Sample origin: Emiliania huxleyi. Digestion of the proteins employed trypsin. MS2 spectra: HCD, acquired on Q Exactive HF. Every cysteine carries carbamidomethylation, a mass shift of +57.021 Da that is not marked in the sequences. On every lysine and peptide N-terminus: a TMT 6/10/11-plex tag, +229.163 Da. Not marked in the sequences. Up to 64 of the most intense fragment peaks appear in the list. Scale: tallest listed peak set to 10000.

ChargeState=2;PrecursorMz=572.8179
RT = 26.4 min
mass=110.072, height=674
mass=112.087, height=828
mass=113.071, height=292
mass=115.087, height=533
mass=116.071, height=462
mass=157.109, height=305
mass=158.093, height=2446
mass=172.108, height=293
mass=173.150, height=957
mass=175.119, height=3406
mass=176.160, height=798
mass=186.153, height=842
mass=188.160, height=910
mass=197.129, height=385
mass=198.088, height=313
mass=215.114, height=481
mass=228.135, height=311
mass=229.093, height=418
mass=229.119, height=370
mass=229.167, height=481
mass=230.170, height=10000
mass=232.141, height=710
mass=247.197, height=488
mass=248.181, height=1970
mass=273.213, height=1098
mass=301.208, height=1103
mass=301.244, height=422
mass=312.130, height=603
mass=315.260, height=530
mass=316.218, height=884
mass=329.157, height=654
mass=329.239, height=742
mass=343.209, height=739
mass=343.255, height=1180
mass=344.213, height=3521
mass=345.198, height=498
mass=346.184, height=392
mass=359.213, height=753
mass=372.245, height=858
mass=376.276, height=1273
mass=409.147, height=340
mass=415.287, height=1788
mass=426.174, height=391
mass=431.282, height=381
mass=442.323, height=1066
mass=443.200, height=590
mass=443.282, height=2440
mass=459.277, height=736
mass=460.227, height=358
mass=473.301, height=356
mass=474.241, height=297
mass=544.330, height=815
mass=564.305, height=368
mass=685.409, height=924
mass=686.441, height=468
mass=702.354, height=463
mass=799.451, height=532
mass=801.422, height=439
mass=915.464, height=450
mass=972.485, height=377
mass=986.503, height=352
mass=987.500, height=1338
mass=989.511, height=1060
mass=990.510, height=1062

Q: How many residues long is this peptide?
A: 8 residues in total.

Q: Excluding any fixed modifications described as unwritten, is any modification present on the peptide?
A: No reportable modification.

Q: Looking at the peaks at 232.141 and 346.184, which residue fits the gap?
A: The gap is 114.043, which matches asparagine (N), residue mass 114.043.

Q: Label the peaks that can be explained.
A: 175.119 y1 +R, 232.141 y2 +G, 346.184 y3 +N, 460.227 y4 +N, 702.354 y6 +EI, 801.422 y7 +V, 344.213 b1 +N, 443.282 b2 +V, 685.409 b4 +EI, 799.451 b5 +N, 157.109 y1-H2O, 158.093 y1-NH3, 215.114 y2-NH3, 329.157 y3-NH3, 443.200 y4-NH3, 316.218 a1, 415.287 a2, 544.330 a3, 564.305 parent-NH3^2+, 112.087 immonium R-NH3, 230.170 intact tag

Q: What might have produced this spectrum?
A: NVEINNGR
Probability correct: 99%